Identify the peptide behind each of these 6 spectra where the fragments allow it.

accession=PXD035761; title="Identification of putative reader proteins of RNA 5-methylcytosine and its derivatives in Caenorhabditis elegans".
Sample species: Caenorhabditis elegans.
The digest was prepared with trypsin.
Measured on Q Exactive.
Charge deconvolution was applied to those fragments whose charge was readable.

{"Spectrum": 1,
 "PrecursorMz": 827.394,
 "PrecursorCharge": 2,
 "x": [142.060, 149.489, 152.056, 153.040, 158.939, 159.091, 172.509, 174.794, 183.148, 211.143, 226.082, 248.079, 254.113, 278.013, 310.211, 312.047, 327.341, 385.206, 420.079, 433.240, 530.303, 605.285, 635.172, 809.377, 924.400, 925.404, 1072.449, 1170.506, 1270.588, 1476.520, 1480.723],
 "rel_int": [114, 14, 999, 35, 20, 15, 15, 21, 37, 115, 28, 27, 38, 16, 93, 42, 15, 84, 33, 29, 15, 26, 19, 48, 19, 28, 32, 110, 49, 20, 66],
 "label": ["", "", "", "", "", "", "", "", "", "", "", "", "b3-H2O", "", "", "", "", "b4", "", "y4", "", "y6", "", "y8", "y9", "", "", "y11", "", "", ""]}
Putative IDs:
  SSPLVVM(ox)N(deam)GFGDGTQK - 0.75

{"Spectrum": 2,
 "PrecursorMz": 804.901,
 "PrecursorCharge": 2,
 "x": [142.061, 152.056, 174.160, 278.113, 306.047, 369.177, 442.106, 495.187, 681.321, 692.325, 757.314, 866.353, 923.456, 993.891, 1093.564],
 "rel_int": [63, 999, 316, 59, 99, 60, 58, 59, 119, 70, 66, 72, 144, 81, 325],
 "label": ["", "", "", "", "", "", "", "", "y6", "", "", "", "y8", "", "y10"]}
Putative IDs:
  VMHFAVIESSNFAR picked at isotope +1 - 0.60

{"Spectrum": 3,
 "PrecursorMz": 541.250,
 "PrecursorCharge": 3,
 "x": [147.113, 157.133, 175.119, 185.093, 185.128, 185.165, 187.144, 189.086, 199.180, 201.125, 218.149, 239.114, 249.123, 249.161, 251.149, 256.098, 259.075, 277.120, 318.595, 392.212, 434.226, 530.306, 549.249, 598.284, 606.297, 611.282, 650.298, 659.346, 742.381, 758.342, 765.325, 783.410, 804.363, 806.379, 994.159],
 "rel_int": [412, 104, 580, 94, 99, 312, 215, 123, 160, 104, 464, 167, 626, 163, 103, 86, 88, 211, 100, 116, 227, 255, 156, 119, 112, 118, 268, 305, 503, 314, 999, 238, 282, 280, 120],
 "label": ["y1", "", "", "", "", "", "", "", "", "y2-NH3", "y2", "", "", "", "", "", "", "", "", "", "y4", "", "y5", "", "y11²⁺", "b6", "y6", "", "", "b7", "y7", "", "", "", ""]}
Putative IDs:
  GN(deam)THTVFVDTDSEAK - 0.90
Molecular formula: C68H104N18O28 | Backbone bonds with an ion: 9 of 14

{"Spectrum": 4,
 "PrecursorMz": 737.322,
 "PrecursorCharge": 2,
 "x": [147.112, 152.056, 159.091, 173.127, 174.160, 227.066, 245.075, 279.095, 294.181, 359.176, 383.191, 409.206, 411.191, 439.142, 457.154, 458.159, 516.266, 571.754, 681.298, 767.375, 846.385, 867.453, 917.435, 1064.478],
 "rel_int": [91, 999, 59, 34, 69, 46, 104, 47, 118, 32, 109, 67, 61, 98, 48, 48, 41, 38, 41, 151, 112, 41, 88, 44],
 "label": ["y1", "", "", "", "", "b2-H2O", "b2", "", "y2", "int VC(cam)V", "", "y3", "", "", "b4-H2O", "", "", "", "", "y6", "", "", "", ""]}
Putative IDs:
  EDETMVC(cam)VVDFK picked at isotope +2 - 0.85
Molecular formula: C62H98N14O23S2 | Backbone bonds with an ion: 5 of 11

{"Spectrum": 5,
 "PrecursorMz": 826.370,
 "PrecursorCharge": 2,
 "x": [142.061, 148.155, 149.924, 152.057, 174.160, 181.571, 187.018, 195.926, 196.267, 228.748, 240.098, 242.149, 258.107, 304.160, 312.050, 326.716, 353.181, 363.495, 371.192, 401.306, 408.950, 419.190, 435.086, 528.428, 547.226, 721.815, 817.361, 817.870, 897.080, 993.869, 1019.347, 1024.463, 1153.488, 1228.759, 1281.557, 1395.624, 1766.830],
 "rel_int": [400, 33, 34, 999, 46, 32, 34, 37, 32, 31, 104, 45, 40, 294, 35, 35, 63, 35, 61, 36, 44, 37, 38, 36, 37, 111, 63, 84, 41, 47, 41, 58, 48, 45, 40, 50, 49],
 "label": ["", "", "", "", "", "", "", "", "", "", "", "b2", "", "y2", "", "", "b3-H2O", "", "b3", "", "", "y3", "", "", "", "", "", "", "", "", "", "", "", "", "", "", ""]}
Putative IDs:
  IQEM(ox)EADLEGVDER picked at isotope +2 - 0.30

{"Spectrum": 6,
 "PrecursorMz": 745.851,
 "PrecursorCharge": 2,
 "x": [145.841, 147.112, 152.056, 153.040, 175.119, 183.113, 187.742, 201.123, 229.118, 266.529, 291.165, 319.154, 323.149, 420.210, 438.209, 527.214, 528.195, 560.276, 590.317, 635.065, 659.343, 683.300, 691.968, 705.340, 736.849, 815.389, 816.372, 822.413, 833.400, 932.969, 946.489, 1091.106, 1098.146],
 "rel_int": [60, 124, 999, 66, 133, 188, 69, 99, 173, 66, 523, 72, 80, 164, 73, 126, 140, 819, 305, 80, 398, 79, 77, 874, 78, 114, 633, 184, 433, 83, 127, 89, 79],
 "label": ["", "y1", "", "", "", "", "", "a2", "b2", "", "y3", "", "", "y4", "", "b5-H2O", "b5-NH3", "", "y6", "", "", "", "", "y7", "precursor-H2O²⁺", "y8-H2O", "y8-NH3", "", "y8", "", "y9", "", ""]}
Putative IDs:
  LDSDNIQN(deam)GLESGK - 0.99
Molecular formula: C60H99N17O27 | Backbone bonds with an ion: 8 of 13